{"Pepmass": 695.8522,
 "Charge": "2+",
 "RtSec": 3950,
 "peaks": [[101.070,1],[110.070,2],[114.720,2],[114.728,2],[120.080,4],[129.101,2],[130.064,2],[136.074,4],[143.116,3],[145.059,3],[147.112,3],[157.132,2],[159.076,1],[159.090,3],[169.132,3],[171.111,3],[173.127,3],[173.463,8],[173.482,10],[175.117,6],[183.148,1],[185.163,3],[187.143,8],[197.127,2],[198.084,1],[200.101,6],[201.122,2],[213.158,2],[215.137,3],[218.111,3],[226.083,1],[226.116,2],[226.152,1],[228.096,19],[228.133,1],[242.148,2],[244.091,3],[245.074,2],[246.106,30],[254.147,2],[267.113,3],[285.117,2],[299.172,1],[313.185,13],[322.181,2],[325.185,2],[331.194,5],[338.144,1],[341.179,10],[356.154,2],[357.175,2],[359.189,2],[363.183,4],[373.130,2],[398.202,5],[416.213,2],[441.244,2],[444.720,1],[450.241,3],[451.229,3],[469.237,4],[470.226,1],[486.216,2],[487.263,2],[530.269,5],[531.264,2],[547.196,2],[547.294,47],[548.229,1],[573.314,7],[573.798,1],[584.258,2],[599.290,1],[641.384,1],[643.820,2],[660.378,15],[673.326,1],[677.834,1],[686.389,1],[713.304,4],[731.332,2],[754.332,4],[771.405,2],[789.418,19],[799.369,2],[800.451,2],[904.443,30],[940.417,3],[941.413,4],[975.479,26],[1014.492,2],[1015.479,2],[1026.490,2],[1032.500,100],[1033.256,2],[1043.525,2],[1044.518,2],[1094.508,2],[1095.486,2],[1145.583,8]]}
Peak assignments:
| m/z | ion |
|---|---|
| 175.117 | y1 |
| 322.181 | y2 |
| 450.241 | y4 |
| 547.294 | y5 |
| 660.378 | y6 |
| 789.418 | y7 |
| 904.443 | y8 |
| 975.479 | y9 |
| 1032.500 | y10 |
| 1145.583 | y11 |
| 145.059 | b2 |
| 246.106 | b3 |
| 359.189 | b4 |
| 416.213 | b5 |
| 530.269 | y5-NH3 |
| 771.405 | y7-H2O |
| 1014.492 | y10-H2O |
| 1015.479 | y10-NH3 |
| 643.820 | y13-NH3^2 |
| 228.096 | b3-H2O |
| 341.179 | b4-H2O |
| 398.202 | b5-H2O |
| 469.237 | b6-H2O |
| 584.258 | b7-H2O |
| 713.304 | b8-H2O |
| 218.111 | a3 |
| 331.194 | a4 |
| 143.116 | IG-CO internal |
| 159.076 | GT internal |
| 171.111 | IG internal |
| 187.143 | TI-CO internal |
| 197.127 | TI-H2O internal |
| 215.137 | TI internal |
| 226.116 | PGA internal |
| 242.148 | IGA internal |
| 244.091 | GAD internal |
| 245.074 | DE internal |
| 357.175 | IGAD internal |
| 373.130 | GADE internal |
| 120.080 | F immonium |
Rank 1: SGTIGADELPGAFR
Match confidence: near certain, 99%
Elemental formula: C60H95N17O21 | Calculated mass: 1389.6888 Da | Mass error: +0.7 ppm | Organism: Labeo rohita | Order taken from the database: S1-G2, G11-A12

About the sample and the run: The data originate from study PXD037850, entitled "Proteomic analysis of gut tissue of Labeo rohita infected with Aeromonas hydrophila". The specimen is from Labeo rohita. Conditions of this sample: material: intestine tissue; treatment: vehicle (PBS injection); time: 48 hours post infection. The peptides result from digestion with trypsin. Instrument = Orbitrap Fusion; fragmentation = HCD.